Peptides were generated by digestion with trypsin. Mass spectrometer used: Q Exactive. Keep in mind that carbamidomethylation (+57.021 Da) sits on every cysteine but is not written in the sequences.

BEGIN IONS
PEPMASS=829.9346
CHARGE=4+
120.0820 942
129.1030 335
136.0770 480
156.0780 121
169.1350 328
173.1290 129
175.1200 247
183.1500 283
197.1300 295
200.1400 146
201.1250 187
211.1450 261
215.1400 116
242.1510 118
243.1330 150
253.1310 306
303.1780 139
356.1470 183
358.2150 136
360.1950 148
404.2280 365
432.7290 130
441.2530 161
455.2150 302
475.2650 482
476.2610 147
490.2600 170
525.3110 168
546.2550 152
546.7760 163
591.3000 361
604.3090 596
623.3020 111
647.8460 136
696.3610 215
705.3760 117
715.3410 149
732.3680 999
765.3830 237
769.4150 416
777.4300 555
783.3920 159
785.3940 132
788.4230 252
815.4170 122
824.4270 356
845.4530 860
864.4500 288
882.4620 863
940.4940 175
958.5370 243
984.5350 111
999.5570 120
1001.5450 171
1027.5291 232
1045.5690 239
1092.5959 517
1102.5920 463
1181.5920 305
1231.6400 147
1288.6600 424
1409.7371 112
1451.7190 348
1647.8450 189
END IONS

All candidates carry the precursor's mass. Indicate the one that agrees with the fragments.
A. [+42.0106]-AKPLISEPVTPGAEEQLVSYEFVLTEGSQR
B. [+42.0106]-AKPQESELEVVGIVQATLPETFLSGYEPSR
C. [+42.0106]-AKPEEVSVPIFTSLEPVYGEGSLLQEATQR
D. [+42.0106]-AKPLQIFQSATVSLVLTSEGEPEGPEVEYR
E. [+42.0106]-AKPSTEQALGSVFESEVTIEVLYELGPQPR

The answer is C.

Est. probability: 99%
Ions assigned: y1 175.1200, y2 303.1780, y3 404.2280, y4 475.2650, y5 604.3090, y6 732.3680, y7 845.4530, y8 958.5370, y9 1045.5690, y10 1102.5920, y11 1231.6400, y12 1288.6600, y13 1451.7190, y15 1647.8450, y15++ 824.4270, b2 242.1510, b6 696.3610, b7 783.3920, b8 882.4620, b9++ 490.2600, b10 1092.5959, y6-NH3 715.3410, y15-H2O++ 815.4170, b7-H2O 765.3830, b8-H2O 864.4500, b8-H2O++ 432.7290, b13-H2O 1409.7371, b13-H2O++ 705.3760, internal VP-CO 169.1350, internal SL-CO 173.1290, internal PI-CO 183.1500, internal VP 197.1300, internal SL 201.1250, internal PI 211.1450, internal LE-CO 215.1400, internal LE 243.1330, internal PEE 356.1470, internal PIF 358.2150, internal PVY 360.1950, internal PEEV 455.2150, internal PVYGE 546.2550, imm. F 120.0820, imm. Y 136.0770